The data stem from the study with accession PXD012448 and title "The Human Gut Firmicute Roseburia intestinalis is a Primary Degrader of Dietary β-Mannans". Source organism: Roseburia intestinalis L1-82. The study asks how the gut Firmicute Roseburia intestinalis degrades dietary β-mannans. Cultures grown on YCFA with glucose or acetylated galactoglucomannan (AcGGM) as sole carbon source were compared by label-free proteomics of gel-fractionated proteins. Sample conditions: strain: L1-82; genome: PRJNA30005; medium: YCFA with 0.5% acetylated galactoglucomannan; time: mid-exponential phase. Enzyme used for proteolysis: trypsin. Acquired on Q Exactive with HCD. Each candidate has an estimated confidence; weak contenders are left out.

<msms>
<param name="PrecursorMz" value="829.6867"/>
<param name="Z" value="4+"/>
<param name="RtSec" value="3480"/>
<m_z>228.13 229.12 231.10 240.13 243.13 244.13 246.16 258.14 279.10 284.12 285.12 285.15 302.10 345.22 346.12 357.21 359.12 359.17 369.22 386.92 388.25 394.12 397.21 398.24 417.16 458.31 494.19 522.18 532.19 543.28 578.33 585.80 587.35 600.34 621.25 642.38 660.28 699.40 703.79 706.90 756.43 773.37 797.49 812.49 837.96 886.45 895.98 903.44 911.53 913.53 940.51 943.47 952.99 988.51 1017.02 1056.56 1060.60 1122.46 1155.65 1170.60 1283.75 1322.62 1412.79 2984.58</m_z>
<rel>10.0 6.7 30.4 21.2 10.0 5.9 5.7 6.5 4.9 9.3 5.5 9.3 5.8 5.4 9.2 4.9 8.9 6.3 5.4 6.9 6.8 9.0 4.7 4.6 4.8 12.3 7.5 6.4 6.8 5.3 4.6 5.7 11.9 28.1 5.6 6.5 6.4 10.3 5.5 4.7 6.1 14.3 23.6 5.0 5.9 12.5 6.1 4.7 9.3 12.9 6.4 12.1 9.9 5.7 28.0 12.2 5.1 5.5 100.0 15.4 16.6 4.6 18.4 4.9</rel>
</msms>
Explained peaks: y2 (246.16); y3 (345.22); y4 (458.31); y5 (587.35); y7 (797.49); y8 (911.53); y10 (1155.65); y10^2 (578.33); y11 (1283.75); y11^2 (642.38); y12 (1412.79); y12^2 (706.90); y13^2 (756.43); y14^2 (837.96); y16^2 (952.99); y17^2 (988.51); y18^2 (1017.02); b2 (231.10); b3 (346.12); b4 (417.16); b5 (532.19); b6 (660.28); b7 (773.37); b8 (886.45); b9 (943.47); b10 (1056.56); b11 (1170.60); b11^2 (585.80); int LN (228.13); int VE (229.12); int EK-18 (240.13); int LE (243.13); int DK (244.13); int EK (258.14); int DY (279.10); int GLN (285.15); int DAD (302.10); int DKI (357.21); int GADD (359.12); int PFN (359.17); int DDY (394.12); int LGLN (398.24)
Peptide matches:
#1 TEDADKILGLNIGADDYVEKPFNPLELVAR, probability 0.99
PTMs: none
Formula: C148H235N37O49
Monoisotopic mass: 3314.7034 Da
Backbone bonds with an ion: 24 of 29
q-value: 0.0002
Precursor neutral mass: 3314.718 Da